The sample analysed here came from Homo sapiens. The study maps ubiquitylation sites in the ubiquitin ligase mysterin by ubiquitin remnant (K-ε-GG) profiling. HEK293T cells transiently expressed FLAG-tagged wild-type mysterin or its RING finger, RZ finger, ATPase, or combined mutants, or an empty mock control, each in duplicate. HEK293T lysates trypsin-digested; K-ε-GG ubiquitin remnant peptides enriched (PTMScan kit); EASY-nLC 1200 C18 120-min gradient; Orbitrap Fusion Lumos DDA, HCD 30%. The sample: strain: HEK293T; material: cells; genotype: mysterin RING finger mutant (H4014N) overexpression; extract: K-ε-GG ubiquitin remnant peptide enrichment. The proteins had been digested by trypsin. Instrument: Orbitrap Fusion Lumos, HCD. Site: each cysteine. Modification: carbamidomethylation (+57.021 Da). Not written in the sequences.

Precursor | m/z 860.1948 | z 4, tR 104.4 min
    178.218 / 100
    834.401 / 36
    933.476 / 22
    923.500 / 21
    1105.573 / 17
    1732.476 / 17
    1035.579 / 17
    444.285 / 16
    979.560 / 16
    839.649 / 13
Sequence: LPEDPLLSGLLDSPALK(gg)ACLDTAVENM(ox)PSLK - 0.60 / none of these - 0.40
Observed mass: 3436.750 Da
Annotated peaks:
834.401	y7
933.476	y8
1105.573	y10
1035.579	b10
444.285	y4